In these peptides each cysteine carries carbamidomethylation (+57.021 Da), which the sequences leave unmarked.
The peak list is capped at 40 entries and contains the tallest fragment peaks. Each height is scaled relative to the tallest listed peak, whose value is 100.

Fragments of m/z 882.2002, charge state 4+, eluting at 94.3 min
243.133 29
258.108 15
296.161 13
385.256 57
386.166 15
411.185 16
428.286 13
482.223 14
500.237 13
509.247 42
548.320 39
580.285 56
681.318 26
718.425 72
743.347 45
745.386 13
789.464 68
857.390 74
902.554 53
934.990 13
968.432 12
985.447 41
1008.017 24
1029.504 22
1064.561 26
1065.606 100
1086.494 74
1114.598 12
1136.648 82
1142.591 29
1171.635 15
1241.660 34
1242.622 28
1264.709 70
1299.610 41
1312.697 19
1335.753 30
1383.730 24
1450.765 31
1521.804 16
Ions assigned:
- y9, 1086.494
- y7, 857.390
- y5, 580.285
- y6, 743.347
- y4, 509.247
- y12, 1299.610
- y8, 985.447
- b12, 1241.660
- b11, 1142.591
- b21(2+), 1064.561
- b20(2+), 1008.017
- b14, 1383.730
- b10, 1029.504
- b13, 1312.697
- a11, 1114.598
Suggested sequence: TTTSSLMAHVLVAAGKDPSFLVGGVTQNYAGNYR 90%
PTMs: none
Calculated mass: 3524.7722 Da
Bond coverage: 14 of 33
Protein match: UDP-N-acetylmuramate:L-alanyl-gamma-D-glutamyl-meso-diaminopimelate ligase (mpl, Q1DB17)
Protein positions: 117-150
Protein's organism: Myxococcus xanthus
Order taken from the database: T1-V10, G15-F20, G23-V25, G31-R34
Probable co-eluting peptide: ELADAQAYLAGLYPLR, 2+, precursor 882.47. Ions: b2 243.133, y3 385.256, b5 500.237, y4 548.320, y6 718.425, y7 789.464, y9 1065.606, y10 1136.648, y11 1264.709, y13 1450.765, y14 1521.804

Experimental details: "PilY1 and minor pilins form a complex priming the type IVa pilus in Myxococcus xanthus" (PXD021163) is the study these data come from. The sample analysed here came from Myxococcus xanthus DK 1622. Recorded for this sample: strain: DK1622 derivative. The peptides come from proteins digested with trypsin. Mass spectrometer: Q Exactive.